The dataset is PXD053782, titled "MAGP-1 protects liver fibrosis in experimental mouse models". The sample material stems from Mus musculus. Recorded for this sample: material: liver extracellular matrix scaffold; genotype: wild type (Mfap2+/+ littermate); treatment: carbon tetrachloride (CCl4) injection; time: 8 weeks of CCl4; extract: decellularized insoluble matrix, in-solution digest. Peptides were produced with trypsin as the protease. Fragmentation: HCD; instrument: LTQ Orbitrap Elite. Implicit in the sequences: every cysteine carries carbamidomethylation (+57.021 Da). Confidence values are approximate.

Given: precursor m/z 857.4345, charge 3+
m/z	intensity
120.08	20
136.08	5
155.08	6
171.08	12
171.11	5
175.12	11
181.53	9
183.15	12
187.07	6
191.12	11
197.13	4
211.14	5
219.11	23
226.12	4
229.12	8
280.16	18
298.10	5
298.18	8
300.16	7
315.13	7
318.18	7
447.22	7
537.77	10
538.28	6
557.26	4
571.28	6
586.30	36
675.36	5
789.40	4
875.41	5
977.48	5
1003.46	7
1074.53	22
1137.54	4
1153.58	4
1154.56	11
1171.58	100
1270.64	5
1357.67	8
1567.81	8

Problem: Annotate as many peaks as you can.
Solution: 1171.58 = y10, 586.30 = y10 2+, 219.11 = b2, 1074.53 = y9, 120.08 = imm(F), 280.16 = int. PIS-H2O, 183.15 = int. PI-CO, 1154.56 = y10-NH3, 191.12 = a2, 175.12 = y1, 537.77 = y9 2+, 1357.67 = y12, 298.18 = int. PIS, 229.12 = int. VE, 1567.81 = y14, 447.22 = b4, 300.16 = int. AVE, 318.18 = b3, 315.13 = int. GEQ, 1003.46 = b9, 187.07 = int. EG, 211.14 = int. PI, 977.48 = y8, 675.36 = y5, 875.41 = b8, 171.11 = int. AV, 136.08 = imm(Y), 789.40 = y6, 1153.58 = y10-H2O, 226.12 = int. QP, 197.13 = int. VP

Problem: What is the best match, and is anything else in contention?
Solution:
* FAVELEGEQPISVPPSTNHTVYR 0.99

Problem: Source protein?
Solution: Delta-1-pyrroline-5-carboxylate dehydrogenase, mitochondrial (Aldh4a1, Q8CHT0), residues 175 to 197.

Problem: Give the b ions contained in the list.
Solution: b2, b3, b4, b8 and b9.

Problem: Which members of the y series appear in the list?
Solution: y1, y5, y6, y8, y9, y10, y12 and y14.

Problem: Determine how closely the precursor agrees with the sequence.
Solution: Calculated m/z 857.4344 implies an error of +0.2 ppm.